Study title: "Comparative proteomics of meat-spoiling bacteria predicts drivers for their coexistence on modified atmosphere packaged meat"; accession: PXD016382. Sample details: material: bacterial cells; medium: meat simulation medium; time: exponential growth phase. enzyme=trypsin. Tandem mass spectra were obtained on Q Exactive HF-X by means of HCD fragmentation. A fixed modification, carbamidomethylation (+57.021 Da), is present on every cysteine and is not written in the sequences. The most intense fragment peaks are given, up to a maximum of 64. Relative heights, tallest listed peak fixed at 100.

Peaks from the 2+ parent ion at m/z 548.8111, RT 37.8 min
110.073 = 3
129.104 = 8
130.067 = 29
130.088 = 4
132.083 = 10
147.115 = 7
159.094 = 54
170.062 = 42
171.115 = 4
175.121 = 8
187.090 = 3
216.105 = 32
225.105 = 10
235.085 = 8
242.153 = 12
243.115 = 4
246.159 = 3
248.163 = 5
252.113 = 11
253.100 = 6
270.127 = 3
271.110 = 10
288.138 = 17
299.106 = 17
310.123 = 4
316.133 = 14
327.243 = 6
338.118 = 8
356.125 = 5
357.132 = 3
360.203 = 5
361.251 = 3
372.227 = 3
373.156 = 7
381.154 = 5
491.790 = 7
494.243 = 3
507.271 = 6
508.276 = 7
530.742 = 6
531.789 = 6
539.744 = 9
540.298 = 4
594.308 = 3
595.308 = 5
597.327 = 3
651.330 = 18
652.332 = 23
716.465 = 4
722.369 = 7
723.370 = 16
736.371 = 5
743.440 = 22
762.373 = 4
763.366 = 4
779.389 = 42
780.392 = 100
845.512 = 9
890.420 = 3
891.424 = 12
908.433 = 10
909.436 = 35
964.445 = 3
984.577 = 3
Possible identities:
* NHEIIELTK 90%
PTMs: none | Formula: C48H81N13O16 | Calculated mass: 1095.5924 Da | Bond coverage: 7 of 8 | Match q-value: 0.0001 | From protein: Adenosine deaminase (add, A0AAW9JYD5) | Residues: 151-159 | Species: Carnobacterium maltaromaticum | Neutral mass: 1095.608 Da
Ions assigned: 110.073 is imm H, 129.104 is y1-H2O, 130.088 is y1-NH3, 147.115 is y1, 235.085 is b2-NH3, 248.163 is y2, 252.113 is b2, 361.251 is y3, 381.154 is b3, 491.790 is y8++, 494.243 is b4, 540.298 is p-NH3++, 716.465 is y6, 736.371 is b6, 845.512 is y7
Probably mixed in: WEGAGSFNAR/2 at m/z 547.76, with 175.121 is y1, 246.159 is y2, 316.133 is b2, 360.203 is y3, 373.156 is b3, 507.271 is y4, 594.308 is y5, 651.330 is y6, 722.369 is y7, 779.389 is y8, 908.433 is y9